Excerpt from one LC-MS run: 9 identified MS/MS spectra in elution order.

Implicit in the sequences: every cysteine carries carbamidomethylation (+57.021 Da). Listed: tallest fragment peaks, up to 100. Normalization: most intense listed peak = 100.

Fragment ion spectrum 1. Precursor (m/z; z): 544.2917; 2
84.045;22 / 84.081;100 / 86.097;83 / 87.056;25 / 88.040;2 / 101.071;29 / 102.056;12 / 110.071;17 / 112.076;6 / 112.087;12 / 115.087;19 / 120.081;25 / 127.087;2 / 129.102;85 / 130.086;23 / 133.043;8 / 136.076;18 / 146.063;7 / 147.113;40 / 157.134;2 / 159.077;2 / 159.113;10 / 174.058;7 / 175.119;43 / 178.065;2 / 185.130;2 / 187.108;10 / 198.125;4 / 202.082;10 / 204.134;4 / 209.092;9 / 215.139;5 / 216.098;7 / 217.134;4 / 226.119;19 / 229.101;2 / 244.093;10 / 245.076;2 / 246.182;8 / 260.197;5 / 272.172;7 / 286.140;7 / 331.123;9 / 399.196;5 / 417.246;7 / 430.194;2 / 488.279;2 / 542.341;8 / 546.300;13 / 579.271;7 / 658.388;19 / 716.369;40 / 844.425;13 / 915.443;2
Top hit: VSNELGAGNVK [very strong, 99%]
Formula: C45H78N14O17
Backbone bonds with an ion: 6 of 10
Precursor neutral mass: 1086.569 Da
Fragment ions: imm. E-H2O = 84.045; imm. K-NH3 = 84.081; imm. L/I = 86.097; imm. N = 87.056; imm. E = 102.056; y1-H2O = 129.102; y1-NH3 = 130.086; y1 = 147.113; a2 = 159.113; b2 = 187.108; y2 = 246.182; int(SNE) = 331.123; y4 = 417.246; b4 = 430.194; y5 = 488.279; y7 = 658.388

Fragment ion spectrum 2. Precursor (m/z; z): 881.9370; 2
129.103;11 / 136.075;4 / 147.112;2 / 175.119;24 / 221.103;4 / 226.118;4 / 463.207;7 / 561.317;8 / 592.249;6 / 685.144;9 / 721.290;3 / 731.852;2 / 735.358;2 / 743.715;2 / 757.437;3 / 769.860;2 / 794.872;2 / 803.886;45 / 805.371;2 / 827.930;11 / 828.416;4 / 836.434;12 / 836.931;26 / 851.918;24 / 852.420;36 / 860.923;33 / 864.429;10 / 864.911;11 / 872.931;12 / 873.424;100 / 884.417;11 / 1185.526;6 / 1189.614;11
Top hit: VASFRPVREEECQR [strong, 90%]
Formula: C73H119N25O24S
Backbone bonds with an ion: 6 of 13
Precursor neutral mass: 1761.859 Da
Fragment ions: y1 = 175.119; y3 = 463.207; b5 = 561.317; y4 = 592.249; y5 = 721.290; b7 = 757.437; b13^2+ = 794.872; p-H2O^2+ = 872.931; p-NH3^2+ = 873.424; y9-NH3 = 1185.526

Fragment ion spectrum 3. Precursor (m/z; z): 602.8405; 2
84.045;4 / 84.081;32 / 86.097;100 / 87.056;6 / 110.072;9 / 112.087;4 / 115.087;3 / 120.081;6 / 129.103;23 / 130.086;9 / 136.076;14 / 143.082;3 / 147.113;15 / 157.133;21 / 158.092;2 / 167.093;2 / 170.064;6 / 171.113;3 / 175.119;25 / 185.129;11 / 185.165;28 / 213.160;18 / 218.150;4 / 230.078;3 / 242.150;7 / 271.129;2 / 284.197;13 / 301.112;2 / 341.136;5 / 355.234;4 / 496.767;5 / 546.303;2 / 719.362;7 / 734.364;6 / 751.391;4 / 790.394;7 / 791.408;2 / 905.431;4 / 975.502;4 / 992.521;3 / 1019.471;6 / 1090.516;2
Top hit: LVAAVAYEGRR [strong, 90%]
Formula: C53H89N17O15
Backbone bonds with an ion: 6 of 10
Precursor neutral mass: 1203.666 Da
Fragment ions: imm. E-H2O = 84.045; imm. L/I = 86.097; imm. R-NH3 = 112.087; int(AA-CO) = 115.087; imm. Y = 136.076; int(AA) = 143.082; y1-NH3 = 158.092; int(VA) = 171.113; y1 = 175.119; a2 = 185.165; b2 = 213.160; int(VAA) = 242.150; b3 = 284.197; b4 = 355.234; y9^2+ = 496.767; y10^2+ = 546.303; y6-NH3 = 734.364; y6 = 751.391; y9-NH3 = 975.502; y9 = 992.521

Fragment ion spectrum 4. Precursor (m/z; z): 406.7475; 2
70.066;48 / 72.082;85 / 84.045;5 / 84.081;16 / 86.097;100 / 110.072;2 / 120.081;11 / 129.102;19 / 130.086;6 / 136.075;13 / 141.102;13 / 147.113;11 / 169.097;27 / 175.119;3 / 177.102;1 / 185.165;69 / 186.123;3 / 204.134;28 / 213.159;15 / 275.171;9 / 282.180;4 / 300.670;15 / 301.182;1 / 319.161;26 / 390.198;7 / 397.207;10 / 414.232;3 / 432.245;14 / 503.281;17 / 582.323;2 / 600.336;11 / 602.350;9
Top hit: VIPLDQK [strong, 90%]; alternatively VLPLQDK [very weak, 5%]
The fragments do not clearly separate these candidates.
Formula: C37H65N9O11
Backbone bonds with an ion: 5 of 6
Precursor neutral mass: 811.480 Da
Fragment ions for the leading candidate: imm. P = 70.066; imm. V = 72.082; imm. Q-NH3 = 84.045; imm. K-NH3 = 84.081; imm. L/I = 86.097; y1-H2O = 129.102; y1-NH3 = 130.086; y1 = 147.113; a2 = 185.165; b2 = 213.159; y2 = 275.171; y5^2+ = 300.670; y3 = 390.198; y4 = 503.281; y5-H2O = 582.323; y5 = 600.336

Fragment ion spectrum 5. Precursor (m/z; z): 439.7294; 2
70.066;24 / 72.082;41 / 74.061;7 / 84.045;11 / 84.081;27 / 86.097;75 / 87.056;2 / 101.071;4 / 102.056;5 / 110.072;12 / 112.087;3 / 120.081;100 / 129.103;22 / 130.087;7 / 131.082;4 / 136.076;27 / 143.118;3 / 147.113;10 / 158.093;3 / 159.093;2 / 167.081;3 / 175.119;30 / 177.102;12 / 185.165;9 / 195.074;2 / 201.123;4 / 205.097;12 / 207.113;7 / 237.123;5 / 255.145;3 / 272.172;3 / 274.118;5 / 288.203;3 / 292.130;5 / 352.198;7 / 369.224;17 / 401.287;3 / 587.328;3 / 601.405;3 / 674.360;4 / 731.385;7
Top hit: FGSFAPPR [very strong, 99%]
Formula: C42H59N11O10
Backbone bonds with an ion: 6 of 7
Precursor neutral mass: 877.444 Da
Fragment ions: imm. P = 70.066; imm. R-NH3 = 112.087; imm. F = 120.081; y1-NH3 = 158.093; y1 = 175.119; a2 = 177.102; b2 = 205.097; y2-NH3 = 255.145; y2 = 272.172; b3-H2O = 274.118; b3 = 292.130; y3-NH3 = 352.198; y3 = 369.224; y5 = 587.328; y6 = 674.360; y7 = 731.385

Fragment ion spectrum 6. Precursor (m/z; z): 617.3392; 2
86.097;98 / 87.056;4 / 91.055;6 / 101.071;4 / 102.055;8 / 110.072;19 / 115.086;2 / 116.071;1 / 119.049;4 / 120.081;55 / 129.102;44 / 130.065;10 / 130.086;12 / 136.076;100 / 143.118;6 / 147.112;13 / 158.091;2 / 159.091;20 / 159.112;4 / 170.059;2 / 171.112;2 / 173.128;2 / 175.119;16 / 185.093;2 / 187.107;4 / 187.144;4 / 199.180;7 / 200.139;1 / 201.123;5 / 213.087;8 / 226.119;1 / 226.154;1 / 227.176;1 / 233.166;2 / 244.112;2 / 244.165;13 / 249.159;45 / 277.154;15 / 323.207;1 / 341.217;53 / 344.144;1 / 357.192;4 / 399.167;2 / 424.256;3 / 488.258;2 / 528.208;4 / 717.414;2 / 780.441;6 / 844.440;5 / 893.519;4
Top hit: YLLGWLM(ox)PPK [very strong, 99%]
Formula: C61H92N12O13S
Backbone bonds with an ion: 6 of 9
Taxon: Arabidopsis thaliana
Precursor neutral mass: 1232.664 Da
Fragment ions: imm. L/I = 86.097; y1-H2O = 129.102; y1-NH3 = 130.086; imm. Y = 136.076; int(LG-CO) = 143.118; y1 = 147.112; imm. W = 159.091; int(LG) = 171.112; int(LL-CO) = 199.180; y2-H2O = 226.154; int(LL) = 227.176; y2 = 244.165; a2 = 249.159; b2 = 277.154; y3-H2O = 323.207; y3 = 341.217; int(LGW) = 357.192; y4-CH4SO = 424.256; y4 = 488.258; y7-CH4SO = 780.441; y7 = 844.440; y8-CH4SO = 893.519

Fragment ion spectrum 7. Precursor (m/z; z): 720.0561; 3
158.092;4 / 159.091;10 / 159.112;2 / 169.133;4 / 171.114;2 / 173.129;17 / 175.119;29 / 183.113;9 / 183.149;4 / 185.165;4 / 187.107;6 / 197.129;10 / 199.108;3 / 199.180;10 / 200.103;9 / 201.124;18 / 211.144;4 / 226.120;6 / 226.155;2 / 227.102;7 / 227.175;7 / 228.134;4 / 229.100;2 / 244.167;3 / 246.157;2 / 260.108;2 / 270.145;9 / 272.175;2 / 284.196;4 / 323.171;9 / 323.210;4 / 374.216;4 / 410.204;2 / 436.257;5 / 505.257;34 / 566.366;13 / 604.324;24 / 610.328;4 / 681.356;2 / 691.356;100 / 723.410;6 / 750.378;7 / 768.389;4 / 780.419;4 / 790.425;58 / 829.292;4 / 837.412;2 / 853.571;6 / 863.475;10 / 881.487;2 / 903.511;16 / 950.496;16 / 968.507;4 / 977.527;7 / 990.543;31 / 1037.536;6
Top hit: LSSPPQLTGSSISLVSVMQAR [very strong, 99%]
Formula: C92H160N26O31S
Backbone bonds with an ion: 13 of 20
Precursor neutral mass: 2157.146 Da
Fragment ions: y1-NH3 = 158.092; int(VS-CO) = 159.112; a2 = 173.129; y1 = 175.119; b2-H2O = 183.113; int(VS) = 187.107; int(QA) = 200.103; b2 = 201.124; int(PQ) = 226.120; y2 = 246.157; int(MQ) = 260.108; b3-H2O = 270.145; int(PPQ) = 323.171; y3 = 374.216; int(SPPQ) = 410.204; int(PPQL) = 436.257; y4 = 505.257; y5 = 604.324; b6 = 610.328; y6 = 691.356; b7 = 723.410; y7 = 790.425; y8 = 903.511; b10-H2O = 950.496; b10 = 968.507; y9 = 990.543; b11-H2O = 1037.536

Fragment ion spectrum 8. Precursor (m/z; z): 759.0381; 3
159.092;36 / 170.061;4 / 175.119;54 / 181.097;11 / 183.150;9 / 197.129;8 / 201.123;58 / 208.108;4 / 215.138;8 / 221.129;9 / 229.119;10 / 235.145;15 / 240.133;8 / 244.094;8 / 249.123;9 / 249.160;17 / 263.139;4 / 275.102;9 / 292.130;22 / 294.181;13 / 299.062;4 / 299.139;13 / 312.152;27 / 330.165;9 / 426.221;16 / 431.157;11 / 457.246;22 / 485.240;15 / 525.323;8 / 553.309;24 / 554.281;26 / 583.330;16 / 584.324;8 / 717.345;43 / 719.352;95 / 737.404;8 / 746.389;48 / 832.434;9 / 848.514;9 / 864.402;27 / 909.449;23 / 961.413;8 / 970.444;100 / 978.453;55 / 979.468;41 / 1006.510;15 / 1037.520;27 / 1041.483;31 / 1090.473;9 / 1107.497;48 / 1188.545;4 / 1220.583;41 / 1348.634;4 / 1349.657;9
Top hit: QPIYVYYQLENFYQNHR [very strong, 99%]
Formula: C107H147N27O29
Backbone bonds with an ion: 8 of 16
Precursor neutral mass: 2274.092 Da
Fragment ions: y1 = 175.119; b2-H2O = 208.108; y3 = 426.221; b4-NH3 = 485.240; y4 = 554.281; b5-H2O = 583.330; y5 = 717.345; b6-H2O = 746.389; b7-H2O = 909.449; y7 = 978.453; b8-H2O = 1037.520; y8-NH3 = 1090.473; y8 = 1107.497; y9 = 1220.583; y10 = 1348.634

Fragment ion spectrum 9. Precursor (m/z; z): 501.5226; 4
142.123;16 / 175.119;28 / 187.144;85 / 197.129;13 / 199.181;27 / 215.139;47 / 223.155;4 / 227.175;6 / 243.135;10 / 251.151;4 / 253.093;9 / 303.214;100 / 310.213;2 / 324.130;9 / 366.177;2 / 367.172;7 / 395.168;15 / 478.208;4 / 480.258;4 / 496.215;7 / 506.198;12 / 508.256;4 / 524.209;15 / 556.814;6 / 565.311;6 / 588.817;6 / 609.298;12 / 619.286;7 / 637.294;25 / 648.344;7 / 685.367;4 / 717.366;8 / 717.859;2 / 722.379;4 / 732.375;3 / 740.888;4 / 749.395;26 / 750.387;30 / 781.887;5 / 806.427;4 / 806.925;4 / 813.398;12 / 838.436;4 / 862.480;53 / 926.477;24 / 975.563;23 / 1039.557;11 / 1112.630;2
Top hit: ITLLEAADHILTM(ox)FDKR [very strong, 99%]
Formula: C89H147N23O27S
Backbone bonds with an ion: 11 of 16
Precursor neutral mass: 2002.061 Da
Fragment ions: y1 = 175.119; a2 = 187.144; b2-H2O = 197.129; int(LL-CO) = 199.181; b2 = 215.139; int(HI-CO) = 223.155; int(LL) = 227.175; int(LE) = 243.135; int(HI) = 251.151; int(DH) = 253.093; y2 = 303.214; b3-H2O = 310.213; int(ADH) = 324.130; int(DHI) = 366.177; int(AADH) = 395.168; y9-CH4SO^2+ = 556.814; y4 = 565.311; y9^2+ = 588.817; y5-CH4SO = 648.344; y12-CH4SO^2+ = 685.367; y12^2+ = 717.366; y6-CH4SO = 749.395; y13^2+ = 781.887; y14-CH4SO^2+ = 806.427; y14-CH4SO^2+ 13C = 806.925; y6 = 813.398; y14^2+ = 838.436; y7-CH4SO = 862.480; y7 = 926.477; y8-CH4SO = 975.563; y8 = 1039.557; y9-CH4SO = 1112.630

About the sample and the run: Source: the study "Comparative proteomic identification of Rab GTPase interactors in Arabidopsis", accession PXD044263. Species sampled: Arabidopsis thaliana. Recorded for this sample: strain: Col-0; material: roots; treatment: naphthyl acetic acid; dose: 5 µM; time: 3 days after treatment (17 days growth); medium: 0.3x Murashige and Skoog, 1% sucrose, liquid; extract: anti-GFP co-immunoprecipitation of crosslinked microsomes. For digestion, trypsin was used. The peptides were measured on Q Exactive.